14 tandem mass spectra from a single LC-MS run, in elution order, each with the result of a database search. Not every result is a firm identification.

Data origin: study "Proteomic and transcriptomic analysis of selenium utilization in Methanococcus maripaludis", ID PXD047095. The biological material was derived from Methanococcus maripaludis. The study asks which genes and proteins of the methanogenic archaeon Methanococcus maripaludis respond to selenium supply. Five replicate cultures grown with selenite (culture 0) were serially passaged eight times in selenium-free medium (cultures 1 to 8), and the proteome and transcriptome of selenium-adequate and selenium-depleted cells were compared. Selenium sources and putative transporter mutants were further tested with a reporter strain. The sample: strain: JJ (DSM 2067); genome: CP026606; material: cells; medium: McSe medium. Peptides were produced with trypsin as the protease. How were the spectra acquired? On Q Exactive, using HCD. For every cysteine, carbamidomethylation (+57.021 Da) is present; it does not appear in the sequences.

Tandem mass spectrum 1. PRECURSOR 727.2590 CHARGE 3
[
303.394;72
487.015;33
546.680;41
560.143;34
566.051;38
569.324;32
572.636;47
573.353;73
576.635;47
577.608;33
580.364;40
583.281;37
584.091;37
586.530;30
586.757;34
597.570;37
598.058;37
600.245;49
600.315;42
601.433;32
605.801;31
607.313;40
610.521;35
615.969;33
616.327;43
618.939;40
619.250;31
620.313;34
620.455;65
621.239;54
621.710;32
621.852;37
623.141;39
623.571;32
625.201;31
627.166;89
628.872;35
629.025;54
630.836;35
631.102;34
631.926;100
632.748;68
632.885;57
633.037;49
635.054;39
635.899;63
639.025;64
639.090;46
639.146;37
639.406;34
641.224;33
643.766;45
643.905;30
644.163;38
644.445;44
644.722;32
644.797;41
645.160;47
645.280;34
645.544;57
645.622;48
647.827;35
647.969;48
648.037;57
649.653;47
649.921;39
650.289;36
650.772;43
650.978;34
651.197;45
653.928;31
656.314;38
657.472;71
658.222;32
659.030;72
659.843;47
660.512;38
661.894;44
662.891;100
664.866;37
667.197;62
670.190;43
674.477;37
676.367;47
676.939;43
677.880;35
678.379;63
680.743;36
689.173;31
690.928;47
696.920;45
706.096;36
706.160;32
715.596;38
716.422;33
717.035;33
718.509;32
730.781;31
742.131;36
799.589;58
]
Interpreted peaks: -
Peptide call: unassigned

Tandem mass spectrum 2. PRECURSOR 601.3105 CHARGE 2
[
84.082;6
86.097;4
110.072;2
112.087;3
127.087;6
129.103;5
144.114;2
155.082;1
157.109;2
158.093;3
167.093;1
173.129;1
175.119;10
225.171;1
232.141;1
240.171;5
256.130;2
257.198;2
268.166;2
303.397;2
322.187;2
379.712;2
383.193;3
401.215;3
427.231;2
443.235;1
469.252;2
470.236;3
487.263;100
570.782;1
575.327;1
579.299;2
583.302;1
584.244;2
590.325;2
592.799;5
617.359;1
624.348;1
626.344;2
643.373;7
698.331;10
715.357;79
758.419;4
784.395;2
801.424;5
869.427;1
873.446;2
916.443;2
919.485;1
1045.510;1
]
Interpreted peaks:
175.119 → y1
232.141 → y2
487.263 → y5
1045.510 → y10
715.357 → b6
869.427 → b8
157.109 → y1-18
158.093 → y1-17
469.252 → y5-18
470.236 → y5-17
583.302 → b5-17
698.331 → b6-17
592.799 → p-17^2
127.087 → int(PG-28)
155.082 → int(PG)
256.130 → int(PGT)
383.193 → int(VADP)
86.097 → immonium L/I
112.087 → immonium R-17
Peptide call: RICVADPGTGR
Certainty: 95%

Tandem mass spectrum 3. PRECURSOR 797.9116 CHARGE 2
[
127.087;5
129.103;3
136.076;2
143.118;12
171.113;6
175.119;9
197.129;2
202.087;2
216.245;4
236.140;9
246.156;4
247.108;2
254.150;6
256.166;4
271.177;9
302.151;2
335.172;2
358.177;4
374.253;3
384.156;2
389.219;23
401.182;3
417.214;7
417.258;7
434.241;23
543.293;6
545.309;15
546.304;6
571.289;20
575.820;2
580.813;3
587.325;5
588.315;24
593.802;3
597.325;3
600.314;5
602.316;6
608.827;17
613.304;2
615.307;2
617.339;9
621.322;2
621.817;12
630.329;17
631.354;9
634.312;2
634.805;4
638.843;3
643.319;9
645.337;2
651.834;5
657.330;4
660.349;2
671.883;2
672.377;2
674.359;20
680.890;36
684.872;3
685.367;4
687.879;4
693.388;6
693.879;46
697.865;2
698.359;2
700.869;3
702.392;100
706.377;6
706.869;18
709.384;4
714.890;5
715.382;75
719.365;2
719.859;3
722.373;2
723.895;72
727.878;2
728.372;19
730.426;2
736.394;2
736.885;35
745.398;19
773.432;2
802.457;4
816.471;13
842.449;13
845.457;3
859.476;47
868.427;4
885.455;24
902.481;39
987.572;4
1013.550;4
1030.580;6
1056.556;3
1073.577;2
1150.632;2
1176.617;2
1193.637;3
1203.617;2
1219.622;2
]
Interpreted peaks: -
Peptide call: no reliable match

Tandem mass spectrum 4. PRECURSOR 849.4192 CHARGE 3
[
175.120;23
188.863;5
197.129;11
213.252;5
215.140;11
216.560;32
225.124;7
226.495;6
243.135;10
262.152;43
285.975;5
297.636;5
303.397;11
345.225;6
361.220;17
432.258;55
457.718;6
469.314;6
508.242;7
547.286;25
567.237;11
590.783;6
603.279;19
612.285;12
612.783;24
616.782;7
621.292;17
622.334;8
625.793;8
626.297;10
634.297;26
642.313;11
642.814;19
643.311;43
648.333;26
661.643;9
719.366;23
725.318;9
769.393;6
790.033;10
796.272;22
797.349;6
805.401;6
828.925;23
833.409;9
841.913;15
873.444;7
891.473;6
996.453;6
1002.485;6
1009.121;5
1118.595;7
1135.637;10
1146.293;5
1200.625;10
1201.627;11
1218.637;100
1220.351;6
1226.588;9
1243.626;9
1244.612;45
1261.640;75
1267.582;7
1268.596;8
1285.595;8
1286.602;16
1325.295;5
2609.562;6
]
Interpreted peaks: -
Peptide call: no peptide assigned

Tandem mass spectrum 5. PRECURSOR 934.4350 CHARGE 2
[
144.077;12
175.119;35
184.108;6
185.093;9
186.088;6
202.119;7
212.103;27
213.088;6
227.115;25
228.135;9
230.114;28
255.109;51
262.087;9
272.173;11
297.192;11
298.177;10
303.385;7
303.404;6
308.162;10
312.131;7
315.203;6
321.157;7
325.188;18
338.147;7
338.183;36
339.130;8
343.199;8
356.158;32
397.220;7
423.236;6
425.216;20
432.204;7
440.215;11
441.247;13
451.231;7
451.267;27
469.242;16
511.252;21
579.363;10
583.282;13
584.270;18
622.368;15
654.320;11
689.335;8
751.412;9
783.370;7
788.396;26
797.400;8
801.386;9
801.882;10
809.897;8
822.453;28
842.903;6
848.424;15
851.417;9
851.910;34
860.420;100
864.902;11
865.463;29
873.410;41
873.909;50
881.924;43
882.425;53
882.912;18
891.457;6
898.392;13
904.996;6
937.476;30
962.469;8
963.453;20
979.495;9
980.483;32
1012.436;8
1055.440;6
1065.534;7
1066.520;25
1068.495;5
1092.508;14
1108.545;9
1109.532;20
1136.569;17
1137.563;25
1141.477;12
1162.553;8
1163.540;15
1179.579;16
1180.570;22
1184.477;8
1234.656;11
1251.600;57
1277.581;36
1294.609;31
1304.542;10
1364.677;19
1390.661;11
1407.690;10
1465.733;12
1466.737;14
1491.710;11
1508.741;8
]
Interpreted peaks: -
Peptide call: not identified

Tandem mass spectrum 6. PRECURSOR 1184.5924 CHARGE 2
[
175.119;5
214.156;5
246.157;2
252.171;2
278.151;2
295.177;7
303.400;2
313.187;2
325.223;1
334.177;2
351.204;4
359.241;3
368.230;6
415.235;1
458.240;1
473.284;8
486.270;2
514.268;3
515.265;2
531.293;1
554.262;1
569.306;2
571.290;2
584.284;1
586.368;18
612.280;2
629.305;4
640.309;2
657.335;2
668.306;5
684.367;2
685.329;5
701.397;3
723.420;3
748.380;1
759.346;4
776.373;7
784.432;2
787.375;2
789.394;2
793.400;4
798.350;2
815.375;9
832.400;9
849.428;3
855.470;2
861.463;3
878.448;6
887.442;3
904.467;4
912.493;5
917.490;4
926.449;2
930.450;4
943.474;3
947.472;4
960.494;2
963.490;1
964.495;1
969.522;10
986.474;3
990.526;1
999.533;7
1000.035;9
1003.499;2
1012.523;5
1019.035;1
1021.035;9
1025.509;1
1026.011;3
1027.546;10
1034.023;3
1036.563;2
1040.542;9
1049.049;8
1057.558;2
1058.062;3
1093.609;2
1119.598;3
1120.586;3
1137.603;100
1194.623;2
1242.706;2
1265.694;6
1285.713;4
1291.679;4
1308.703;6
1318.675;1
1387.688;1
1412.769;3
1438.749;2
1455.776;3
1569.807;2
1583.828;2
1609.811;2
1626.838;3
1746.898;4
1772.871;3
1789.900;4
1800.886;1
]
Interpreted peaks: -
Peptide call: none found

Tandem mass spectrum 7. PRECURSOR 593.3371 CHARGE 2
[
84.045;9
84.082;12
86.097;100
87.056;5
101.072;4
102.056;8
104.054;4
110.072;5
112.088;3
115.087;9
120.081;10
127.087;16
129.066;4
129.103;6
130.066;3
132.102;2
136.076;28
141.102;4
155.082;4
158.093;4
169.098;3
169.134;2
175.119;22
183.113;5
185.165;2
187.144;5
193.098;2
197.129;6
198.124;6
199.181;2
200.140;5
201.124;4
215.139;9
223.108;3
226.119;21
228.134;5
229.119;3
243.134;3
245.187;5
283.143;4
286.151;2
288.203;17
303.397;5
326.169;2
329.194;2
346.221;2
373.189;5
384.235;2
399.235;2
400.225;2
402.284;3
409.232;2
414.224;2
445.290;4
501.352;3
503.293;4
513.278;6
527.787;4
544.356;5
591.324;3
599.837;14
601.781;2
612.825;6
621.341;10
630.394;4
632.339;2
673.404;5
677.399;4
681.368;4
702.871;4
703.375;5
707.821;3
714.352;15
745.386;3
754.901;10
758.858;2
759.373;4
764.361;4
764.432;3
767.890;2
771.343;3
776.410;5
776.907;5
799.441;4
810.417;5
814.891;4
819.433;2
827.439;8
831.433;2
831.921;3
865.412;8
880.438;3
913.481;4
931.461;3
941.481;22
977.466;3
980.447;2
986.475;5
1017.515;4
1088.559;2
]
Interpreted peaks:
132.102 → y1
245.187 → y2
384.235 → b3
513.278 → b4
714.352 → b6
827.439 → b7
414.224 → b7^2
941.481 → b8
527.787 → b9^2
810.417 → b7-17
799.441 → a7
913.481 → a8
84.045 → immonium E-18
86.097 → immonium L/I
87.056 → immonium N
102.056 → immonium E
112.088 → immonium R-17
Peptide call: RNLESNLNLI
Certainty: 60%
Other possibilities: none of these (confidence 40%)

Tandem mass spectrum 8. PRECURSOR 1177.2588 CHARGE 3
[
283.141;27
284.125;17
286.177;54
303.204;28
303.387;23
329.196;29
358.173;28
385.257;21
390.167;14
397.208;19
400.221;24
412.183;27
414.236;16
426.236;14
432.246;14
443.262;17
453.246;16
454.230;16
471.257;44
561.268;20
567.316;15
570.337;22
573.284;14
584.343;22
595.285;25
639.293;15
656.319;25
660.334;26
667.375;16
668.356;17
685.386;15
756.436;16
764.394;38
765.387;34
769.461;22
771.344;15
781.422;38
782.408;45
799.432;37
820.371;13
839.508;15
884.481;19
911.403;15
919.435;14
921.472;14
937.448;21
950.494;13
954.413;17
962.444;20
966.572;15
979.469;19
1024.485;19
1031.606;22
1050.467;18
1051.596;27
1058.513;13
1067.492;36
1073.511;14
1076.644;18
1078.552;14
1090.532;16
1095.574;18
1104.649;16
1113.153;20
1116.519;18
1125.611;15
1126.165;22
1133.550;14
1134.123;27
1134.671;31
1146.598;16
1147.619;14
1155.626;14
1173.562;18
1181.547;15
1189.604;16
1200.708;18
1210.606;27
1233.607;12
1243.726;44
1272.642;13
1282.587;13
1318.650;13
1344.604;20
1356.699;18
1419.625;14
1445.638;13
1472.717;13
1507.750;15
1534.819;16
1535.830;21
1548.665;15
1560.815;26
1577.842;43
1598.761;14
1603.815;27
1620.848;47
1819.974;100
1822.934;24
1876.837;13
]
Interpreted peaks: -
Peptide call: none found

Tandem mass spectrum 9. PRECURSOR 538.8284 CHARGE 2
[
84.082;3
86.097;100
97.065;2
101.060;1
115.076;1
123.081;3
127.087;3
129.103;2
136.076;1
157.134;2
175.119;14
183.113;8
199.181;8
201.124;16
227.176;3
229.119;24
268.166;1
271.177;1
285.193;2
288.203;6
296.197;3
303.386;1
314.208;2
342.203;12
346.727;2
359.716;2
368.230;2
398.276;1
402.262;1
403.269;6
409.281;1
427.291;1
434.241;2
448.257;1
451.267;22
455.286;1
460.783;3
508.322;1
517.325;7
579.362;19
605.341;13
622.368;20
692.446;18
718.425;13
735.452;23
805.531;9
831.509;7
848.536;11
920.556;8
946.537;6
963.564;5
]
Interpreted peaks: -
Peptide call: no confident match

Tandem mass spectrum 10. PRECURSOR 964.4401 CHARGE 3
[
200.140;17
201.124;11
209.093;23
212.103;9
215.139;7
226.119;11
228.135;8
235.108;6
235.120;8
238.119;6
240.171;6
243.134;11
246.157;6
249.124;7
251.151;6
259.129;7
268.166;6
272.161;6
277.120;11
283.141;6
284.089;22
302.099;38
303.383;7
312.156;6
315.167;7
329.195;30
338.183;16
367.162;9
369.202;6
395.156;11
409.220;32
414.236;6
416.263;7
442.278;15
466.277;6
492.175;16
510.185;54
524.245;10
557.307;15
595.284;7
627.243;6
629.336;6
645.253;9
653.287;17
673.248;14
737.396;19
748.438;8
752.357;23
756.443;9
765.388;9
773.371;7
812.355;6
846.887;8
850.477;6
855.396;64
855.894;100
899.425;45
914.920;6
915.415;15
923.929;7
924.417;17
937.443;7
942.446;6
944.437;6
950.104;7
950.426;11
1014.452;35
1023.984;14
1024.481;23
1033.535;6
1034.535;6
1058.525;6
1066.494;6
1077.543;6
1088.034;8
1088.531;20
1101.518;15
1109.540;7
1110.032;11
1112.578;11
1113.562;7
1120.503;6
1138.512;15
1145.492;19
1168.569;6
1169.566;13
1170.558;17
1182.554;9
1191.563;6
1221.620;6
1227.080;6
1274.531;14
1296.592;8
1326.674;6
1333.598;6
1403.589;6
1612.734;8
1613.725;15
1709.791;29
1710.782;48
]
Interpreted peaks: -
Peptide call: unidentified

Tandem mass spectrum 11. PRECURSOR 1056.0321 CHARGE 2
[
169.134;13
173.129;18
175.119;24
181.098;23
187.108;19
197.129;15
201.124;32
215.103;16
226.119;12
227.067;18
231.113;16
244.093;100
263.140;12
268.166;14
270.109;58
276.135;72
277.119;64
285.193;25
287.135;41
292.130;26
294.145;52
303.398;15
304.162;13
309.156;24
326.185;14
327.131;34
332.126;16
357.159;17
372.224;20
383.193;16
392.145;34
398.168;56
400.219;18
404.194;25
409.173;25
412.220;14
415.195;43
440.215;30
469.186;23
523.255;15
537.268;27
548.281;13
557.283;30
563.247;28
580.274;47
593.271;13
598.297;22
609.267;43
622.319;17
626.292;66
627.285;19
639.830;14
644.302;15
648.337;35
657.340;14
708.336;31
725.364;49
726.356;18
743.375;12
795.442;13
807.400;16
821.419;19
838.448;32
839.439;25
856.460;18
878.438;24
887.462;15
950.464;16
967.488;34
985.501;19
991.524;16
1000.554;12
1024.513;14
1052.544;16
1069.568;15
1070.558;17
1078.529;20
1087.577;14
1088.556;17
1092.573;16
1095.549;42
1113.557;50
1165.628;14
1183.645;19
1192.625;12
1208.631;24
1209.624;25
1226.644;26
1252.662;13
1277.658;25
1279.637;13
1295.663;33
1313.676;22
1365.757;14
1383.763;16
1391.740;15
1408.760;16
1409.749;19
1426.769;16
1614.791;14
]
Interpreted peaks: -
Peptide call: no reliable match

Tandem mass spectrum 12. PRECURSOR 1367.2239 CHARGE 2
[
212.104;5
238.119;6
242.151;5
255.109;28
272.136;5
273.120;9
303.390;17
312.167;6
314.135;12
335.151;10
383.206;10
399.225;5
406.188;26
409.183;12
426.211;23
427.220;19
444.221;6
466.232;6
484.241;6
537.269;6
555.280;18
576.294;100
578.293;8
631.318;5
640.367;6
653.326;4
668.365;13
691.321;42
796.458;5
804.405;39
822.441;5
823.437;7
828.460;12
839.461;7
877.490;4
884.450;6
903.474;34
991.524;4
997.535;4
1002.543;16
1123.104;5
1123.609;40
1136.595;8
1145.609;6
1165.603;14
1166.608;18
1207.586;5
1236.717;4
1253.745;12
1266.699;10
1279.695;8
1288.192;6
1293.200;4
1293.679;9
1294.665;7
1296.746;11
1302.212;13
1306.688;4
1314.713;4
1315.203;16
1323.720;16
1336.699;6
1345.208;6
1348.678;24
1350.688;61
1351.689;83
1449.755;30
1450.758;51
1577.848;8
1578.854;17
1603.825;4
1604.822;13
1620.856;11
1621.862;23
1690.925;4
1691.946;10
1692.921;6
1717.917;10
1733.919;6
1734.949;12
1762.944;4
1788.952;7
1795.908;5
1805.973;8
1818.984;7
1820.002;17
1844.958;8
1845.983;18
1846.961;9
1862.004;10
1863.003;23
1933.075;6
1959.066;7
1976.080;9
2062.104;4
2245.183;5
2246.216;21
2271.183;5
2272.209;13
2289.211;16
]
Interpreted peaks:
335.151 → y2
406.188 → y3
576.294 → y5
691.321 → y6
804.405 → y7
903.474 → y8
1002.543 → y9
1165.603 → y10
1350.688 → y12
1449.755 → y13
1577.848 → y14
1690.925 → y15
1818.984 → y17
1123.104 → y21^2
1293.200 → y25-17^2
1266.699 → b13-18
242.151 → int(LGA)
314.135 → int(PSE)
399.225 → int(IDGI)
427.220 → int(PSEL)
484.241 → int(PSELG)
555.280 → int(PSELGA)
1166.608 → y10 isotope
1351.689 → y12 isotope
1450.758 → y13 isotope
Peptide call: MAGTKPSELGALKVGQYVVIDGIACR
Certainty: 99%

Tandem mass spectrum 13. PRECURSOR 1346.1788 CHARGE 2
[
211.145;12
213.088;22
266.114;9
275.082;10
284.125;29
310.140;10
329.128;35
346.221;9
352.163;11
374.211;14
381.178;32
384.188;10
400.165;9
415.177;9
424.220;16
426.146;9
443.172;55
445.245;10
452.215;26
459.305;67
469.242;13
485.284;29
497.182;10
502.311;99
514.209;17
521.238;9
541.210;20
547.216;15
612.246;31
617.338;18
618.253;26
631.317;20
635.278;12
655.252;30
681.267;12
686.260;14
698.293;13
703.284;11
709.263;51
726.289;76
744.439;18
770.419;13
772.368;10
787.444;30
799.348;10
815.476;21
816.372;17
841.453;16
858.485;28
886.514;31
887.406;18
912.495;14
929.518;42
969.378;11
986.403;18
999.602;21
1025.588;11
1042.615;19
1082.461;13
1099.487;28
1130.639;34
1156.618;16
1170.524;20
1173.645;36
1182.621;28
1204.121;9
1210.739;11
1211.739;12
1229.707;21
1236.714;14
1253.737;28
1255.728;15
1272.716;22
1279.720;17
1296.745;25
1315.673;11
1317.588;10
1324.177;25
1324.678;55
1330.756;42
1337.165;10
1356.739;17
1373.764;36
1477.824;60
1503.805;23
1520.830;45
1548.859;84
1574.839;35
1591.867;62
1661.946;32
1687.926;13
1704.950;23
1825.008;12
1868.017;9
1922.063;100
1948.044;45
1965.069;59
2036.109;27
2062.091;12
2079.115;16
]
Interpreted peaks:
284.125 → b3
381.178 → b4
452.215 → b5
612.246 → b6
726.289 → b7
986.403 → b9
1099.487 → b10
1170.524 → b11
1317.588 → b12
1156.618 → y11-18
1356.739 → y13-18
1503.805 → y14-18
1574.839 → y15-18
1687.926 → y16-18
1948.044 → y18-18
2062.091 → y19-18
266.114 → b3-18
709.263 → b7-17
969.378 → b9-17
1082.461 → b10-17
424.220 → a5
698.293 → a7
1337.165 → p-18^2
310.140 → int(PDP)
329.128 → int(PAC)
374.211 → int(PYL)
443.172 → int(PACN)
445.245 → int(PYLA)
541.210 → int(PDPAC)
655.252 → int(PDPACN)
703.284 → int(PACNPY)
Peptide call: APDPACNPYLAFTVM(ox)LAAGLDGVRR
Certainty: 85%
Other possibilities: none of these (confidence 15%)

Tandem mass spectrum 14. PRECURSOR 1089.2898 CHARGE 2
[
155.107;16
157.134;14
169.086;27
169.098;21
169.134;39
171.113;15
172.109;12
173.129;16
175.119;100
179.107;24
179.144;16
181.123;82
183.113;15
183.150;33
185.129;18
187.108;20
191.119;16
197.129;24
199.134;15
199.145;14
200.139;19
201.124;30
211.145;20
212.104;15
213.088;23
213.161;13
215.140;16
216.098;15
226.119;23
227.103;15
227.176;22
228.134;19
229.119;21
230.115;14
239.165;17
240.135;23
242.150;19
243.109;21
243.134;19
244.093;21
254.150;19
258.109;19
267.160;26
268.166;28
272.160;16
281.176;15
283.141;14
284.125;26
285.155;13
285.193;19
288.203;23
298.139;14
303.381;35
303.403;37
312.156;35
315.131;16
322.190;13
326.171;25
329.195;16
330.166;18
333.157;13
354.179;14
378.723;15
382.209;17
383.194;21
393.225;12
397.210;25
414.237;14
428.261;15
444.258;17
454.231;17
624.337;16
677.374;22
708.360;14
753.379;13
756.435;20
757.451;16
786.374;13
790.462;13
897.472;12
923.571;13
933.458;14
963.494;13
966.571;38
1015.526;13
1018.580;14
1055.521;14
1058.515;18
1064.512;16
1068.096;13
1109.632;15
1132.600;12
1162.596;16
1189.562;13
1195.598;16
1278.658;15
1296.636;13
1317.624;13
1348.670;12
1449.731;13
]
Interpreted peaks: -
Peptide call: not identified